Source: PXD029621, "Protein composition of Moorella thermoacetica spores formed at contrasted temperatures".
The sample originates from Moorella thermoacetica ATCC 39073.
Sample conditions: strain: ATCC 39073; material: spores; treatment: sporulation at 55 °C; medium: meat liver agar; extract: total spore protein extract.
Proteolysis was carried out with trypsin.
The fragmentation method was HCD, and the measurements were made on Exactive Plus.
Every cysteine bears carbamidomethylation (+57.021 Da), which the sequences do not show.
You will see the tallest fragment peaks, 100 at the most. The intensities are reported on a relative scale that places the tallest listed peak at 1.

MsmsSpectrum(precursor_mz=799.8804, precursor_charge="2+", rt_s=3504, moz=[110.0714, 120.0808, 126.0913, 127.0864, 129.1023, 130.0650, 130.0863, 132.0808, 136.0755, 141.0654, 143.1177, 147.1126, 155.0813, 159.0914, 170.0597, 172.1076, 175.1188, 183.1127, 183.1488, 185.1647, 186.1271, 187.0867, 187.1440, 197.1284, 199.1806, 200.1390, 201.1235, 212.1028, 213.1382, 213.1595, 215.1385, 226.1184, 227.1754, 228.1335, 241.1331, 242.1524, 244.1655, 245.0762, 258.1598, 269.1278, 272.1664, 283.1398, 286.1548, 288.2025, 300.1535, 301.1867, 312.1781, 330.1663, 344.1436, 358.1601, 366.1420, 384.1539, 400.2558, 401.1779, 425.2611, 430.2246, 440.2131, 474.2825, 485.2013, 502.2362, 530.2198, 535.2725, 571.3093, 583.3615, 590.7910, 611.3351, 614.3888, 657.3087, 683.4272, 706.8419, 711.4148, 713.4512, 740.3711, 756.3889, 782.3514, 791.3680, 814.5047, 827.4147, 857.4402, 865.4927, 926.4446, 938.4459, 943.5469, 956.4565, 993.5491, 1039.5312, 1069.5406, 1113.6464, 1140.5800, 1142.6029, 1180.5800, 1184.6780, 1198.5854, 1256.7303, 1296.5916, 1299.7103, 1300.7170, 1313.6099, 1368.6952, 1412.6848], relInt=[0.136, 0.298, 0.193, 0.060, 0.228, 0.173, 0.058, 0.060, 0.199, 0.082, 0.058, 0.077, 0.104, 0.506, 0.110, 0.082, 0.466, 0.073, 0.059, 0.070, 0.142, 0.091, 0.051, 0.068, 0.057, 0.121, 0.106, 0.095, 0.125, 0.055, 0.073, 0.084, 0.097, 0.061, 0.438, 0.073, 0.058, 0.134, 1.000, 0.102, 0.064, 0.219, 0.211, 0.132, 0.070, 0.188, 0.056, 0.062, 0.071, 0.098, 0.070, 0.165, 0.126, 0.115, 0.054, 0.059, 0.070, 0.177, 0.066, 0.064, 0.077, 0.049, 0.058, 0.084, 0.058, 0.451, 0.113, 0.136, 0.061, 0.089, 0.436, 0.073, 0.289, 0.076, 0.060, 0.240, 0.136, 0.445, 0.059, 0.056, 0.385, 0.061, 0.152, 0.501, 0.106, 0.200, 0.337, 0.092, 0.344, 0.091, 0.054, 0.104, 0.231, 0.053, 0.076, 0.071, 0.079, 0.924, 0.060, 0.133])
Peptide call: WVDELESEHWLR
Confidence: 0.99
Runners-up: none in contention
Modified residues: none | Chemical formula: C73H103N19O22 | Calculated monoisotopic mass: 1597.7525 Da | Precursor mass error: -3.9 ppm | Intensity explained: 45% | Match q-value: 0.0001 | Protein: Stage IV sporulation protein A (Moth_1319, Q2RIV7) | Location: 248-259 | Organism: Moorella thermoacetica | Measured neutral mass: 1597.746 Da
What each peak is:
ion	m/z
imm(H)	110.0714
imm(W)	159.0914
y1	175.1188
internal DE	245.0762
a2	258.1598
b2	286.1548
y2	288.2025
internal LES	330.1663
internal VDE	344.1436
internal DEL	358.1601
b3	401.1779
y3	474.2825
b4	530.2198
y8^2	535.2725
y9-H2O^2	590.7910
y4	611.3351
y10^2	657.3087
y11^2	706.8419
p-NH3^2	791.3680
y6	827.4147
y7-H2O	938.4459
y7	956.4565
y8	1069.5406
y9-H2O	1180.5800
y9	1198.5854
y10-NH3	1296.5916
y10	1313.6099
y11	1412.6848